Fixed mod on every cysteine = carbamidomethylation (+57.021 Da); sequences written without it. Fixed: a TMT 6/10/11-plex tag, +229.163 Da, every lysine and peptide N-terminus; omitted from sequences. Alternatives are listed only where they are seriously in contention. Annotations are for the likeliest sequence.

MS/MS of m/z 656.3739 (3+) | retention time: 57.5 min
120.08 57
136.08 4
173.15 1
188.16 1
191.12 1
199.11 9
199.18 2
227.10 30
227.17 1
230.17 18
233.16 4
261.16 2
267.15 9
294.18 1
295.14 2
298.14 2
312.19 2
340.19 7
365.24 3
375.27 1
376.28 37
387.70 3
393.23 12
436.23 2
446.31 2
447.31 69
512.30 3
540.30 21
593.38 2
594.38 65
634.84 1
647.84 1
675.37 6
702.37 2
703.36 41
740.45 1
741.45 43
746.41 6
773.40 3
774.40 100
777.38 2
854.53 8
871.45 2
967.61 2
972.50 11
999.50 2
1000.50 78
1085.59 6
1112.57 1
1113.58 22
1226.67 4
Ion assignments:
376.28  y1
447.31  y2
594.38  y3
741.45  y4
854.53  y5
967.61  y6
393.23  b1
540.30  b2
703.36  b3
774.40  b4
871.45  b5
1000.50  b6
1113.58  b7
1226.67  b8
365.24  a1
512.30  a2
675.37  a3
746.41  a4
972.50  a6
1085.59  a7
199.11  internal PE-CO
199.18  internal LL-CO
227.10  internal PE
227.17  internal LL
233.16  internal LF-CO
261.16  internal LF
267.15  internal FF-CO
295.14  internal FF
298.14  internal APE
340.19  internal PEL
120.08  imm. F
136.08  imm. Y
230.17  tag ion
Possible sequences:
1) YFYAPELLFFAK (confidence 0.99)
Mods: only the fixed ones | Elemental formula: C95[13C]8H145N15[15N]2O21 | Calculated monoisotopic mass: 1966.1010 Da | Explained intensity: 96% | Cleavages seen: 11 of 11 | Protein: Albumin (ALB, P02768) | Species: Homo sapiens | Measured neutral mass: 1966.100 Da

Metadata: The sample analysed here came from Homo sapiens. Sample conditions: material: vitreous humor. Enzyme used for proteolysis: trypsin. Spectra from Orbitrap Exploris 480, fragmentation method HCD.